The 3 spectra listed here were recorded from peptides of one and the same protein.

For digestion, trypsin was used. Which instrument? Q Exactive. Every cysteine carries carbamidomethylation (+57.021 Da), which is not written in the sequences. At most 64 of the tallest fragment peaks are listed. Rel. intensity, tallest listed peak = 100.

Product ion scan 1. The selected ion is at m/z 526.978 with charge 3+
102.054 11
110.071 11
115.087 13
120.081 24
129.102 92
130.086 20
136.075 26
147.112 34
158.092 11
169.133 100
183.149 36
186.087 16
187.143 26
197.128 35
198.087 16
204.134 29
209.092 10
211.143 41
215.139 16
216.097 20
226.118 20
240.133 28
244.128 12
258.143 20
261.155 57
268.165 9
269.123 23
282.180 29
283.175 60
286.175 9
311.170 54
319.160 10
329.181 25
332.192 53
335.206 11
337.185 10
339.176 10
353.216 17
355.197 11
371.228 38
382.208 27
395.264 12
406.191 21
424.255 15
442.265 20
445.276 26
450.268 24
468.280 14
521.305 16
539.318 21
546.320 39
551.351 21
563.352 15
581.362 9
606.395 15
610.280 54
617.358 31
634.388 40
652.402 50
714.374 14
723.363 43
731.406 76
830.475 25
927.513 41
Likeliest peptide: EKLPLAPVNATLANK
Reliability: 0.99
Assigned peaks: 102.054: a1; 129.102: y1-H2O; 130.086: y1-NH3; 147.112: y1; 158.092: internal-NA-CO; 169.133: internal-PV-CO; 183.149: internal-LP-CO; 186.087: internal-NA; 187.143: internal-TL-CO; 197.128: internal-PV; 211.143: internal-LP; 215.139: internal-TL; 240.133: b2-H2O; 244.128: y2-NH3; 258.143: b2; 261.155: y2; 268.165: internal-APV; 282.180: b5-H2O++; 286.175: internal-ATL; 311.170: internal-PVN; 332.192: y3; 353.216: b3-H2O; 371.228: b3; 382.208: internal-APVN; 395.264: internal-LPLA; 445.276: y4; 450.268: b4-H2O; 468.280: b4; 521.305: prec-NH3+++; 546.320: y5; 563.352: b5-H2O; 581.362: b5; 617.358: y6; 634.388: b6-H2O; 652.402: b6; 714.374: y7-NH3; 731.406: y7; 830.475: y8; 927.513: y9
Likely also present: GGTIIGFSDGK (2+, m/z 526.27): 204.134: y2; 216.097: b3; 319.160: y3; 329.181: b4; 406.191: y4; 442.265: b5; 610.280: y6; 723.363: y7

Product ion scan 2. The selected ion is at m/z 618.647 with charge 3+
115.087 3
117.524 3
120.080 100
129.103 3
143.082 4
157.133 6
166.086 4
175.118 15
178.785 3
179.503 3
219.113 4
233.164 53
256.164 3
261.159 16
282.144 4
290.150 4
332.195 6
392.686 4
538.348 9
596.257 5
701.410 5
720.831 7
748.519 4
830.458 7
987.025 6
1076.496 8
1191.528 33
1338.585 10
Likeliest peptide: LFAALFDDMEYHILR
Reliability: 0.99
Assigned peaks: 115.087: internal-AA-CO; 120.080: Imm-F; 143.082: internal-AA; 175.118: y1; 219.113: internal-FA; 233.164: a2; 256.164: internal-AAL; 261.159: b2; 290.150: internal-FAA; 332.195: b3; 538.348: y4; 701.410: y5; 830.458: y6; 1191.528: y9

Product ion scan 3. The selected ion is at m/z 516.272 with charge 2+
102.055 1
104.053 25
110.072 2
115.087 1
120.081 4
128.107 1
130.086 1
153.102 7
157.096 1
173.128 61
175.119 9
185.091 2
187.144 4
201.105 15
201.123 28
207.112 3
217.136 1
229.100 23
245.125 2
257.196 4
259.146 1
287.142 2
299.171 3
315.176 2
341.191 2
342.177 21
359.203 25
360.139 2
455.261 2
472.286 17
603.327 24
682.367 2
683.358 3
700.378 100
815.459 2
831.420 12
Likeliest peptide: SLMPMIPSR
Reliability: 0.99
Assigned peaks: 104.053: Imm-M; 157.096: internal-PS-CO; 173.128: a2; 175.119: y1; 185.091: internal-PS; 201.105: internal-MP-CO; 201.123: b2; 229.100: internal-MP; 245.125: y2-NH3; 341.191: y3-H2O; 342.177: y3-NH3; 359.203: y3; 360.139: internal-MPM; 455.261: y4-NH3; 472.286: y4; 603.327: y5; 682.367: y6-H2O; 683.358: y6-NH3; 700.378: y6; 831.420: y7

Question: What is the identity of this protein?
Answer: Polyribonucleotide nucleotidyltransferase (pnp, A0AA87NT67, Treponema medium).

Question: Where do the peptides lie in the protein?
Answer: EKLPLAPVNATLANK (227-241), LFAALFDDMEYHILR (291-305), SLMPMIPSR (408-416).

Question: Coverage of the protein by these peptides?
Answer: Covered residues: 39/700 (6%).